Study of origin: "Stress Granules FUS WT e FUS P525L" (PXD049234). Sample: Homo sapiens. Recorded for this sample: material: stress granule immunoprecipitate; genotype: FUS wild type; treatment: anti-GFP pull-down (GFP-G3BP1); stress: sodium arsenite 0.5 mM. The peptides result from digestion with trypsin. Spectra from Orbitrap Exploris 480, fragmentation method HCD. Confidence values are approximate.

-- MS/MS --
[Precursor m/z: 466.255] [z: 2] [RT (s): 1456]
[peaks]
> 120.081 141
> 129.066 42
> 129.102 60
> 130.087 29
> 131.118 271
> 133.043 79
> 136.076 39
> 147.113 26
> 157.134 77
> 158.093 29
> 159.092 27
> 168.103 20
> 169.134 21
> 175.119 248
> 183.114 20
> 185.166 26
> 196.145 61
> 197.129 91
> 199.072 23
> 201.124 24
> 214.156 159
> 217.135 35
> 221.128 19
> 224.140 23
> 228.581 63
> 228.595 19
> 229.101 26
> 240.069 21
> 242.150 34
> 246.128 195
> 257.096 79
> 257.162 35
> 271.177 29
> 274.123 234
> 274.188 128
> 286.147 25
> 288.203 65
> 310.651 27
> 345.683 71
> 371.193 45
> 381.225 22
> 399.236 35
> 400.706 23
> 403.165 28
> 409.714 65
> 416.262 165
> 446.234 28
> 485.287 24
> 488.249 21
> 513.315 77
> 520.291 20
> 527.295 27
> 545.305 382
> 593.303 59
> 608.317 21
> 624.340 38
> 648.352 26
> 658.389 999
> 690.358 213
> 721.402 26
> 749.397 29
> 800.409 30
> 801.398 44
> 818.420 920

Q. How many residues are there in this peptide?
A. Peptide length = 7 residues.

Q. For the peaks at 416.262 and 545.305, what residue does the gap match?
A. The residue mass of glutamate (E) is 129.043, which matches the gap of 129.043.

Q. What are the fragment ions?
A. y1 +R (175.119), y2 +L (288.203), y3 +Q (416.262), y4 +E (545.305), y5 +L (658.389), y6 +C[+57.0215] (818.420), y6^2+ (409.714), b2 +IC[+57.0215] (274.123), y1-17 (158.093), y2-17 (271.177), y3-17 (399.236), y4-18 (527.295), y6-18 (800.409), y6-17 (801.398), y6-18^2+ (400.706), a2 (246.128), internal QL-28 (214.156), internal QL (242.150), internal LEQ (371.193), internal C[+57.0215]LE (403.165), Imm-C(cam) (133.043)

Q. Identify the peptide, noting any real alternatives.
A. IC[+57.0215]LEQLR
P(correct): 99%
Other possibilities: none in contention

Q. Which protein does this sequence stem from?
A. E3 ubiquitin-protein ligase TRIM56 (TRIM56, Q9BRZ2), residues 23 to 29.

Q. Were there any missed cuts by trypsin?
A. No missed cleavages.

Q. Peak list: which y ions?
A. y1, y2, y3, y4, y5 and y6.

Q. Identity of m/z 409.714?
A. m/z 409.714 corresponds to y6^2+, i.e. the last 6 residues (CLEQLR), charge 2+.